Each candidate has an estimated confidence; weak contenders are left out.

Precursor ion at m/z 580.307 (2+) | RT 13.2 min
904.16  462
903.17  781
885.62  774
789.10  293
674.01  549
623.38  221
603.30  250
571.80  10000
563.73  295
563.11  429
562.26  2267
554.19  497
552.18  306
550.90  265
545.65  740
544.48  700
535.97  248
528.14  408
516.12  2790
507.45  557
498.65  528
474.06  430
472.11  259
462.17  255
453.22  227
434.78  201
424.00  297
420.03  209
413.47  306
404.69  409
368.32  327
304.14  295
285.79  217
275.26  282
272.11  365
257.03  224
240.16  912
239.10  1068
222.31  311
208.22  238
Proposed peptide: QKNDAEAQKK
Reliability: 0.99
Lower-ranked matches: none in contention
PTMs: none; Matched intensity: 19%; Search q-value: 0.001; Observed mass: 1158.599 Da; Residues the ladder does not order: D4-E6, A7-K10
Assignments:
904.16  462 "y8 iso1"
903.17  781 "y8"
885.62  774 "none"
789.10  293 "y7"
674.01  549 "none"
623.38  221 "none"
603.30  250 "none"
571.80  10000 "none"
563.73  295 "none"
563.11  429 "none"
562.26  2267 "none"
554.19  497 "none"
552.18  306 "none"
550.90  265 "none"
545.65  740 "none"
544.48  700 "none"
535.97  248 "none"
528.14  408 "none"
516.12  2790 "y9(2+)"
507.45  557 "none"
498.65  528 "none"
474.06  430 "y4"
472.11  259 "none"
462.17  255 "none"
453.22  227 "none"
434.78  201 "none"
424.00  297 "none"
420.03  209 "none"
413.47  306 "none"
404.69  409 "none"
368.32  327 "none"
304.14  295 "none"
285.79  217 "none"
275.26  282 "none"
272.11  365 "none"
257.03  224 "none"
240.16  912 "none"
239.10  1068 "b2-H2O"
222.31  311 "none"
208.22  238 "none"

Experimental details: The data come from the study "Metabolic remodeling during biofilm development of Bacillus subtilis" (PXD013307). Organism of origin: Bacillus subtilis subsp. subtilis NCIB 3610 = ATCC 6051 = DSM 10. The sample: strain: NCIB 3610; material: pellicle biofilm cells; time: 32 h. Digestion of the proteins employed trypsin. Fragmentation used: HCD. Low-resolution MS/MS; allow 0.5 m/z on fragment masses.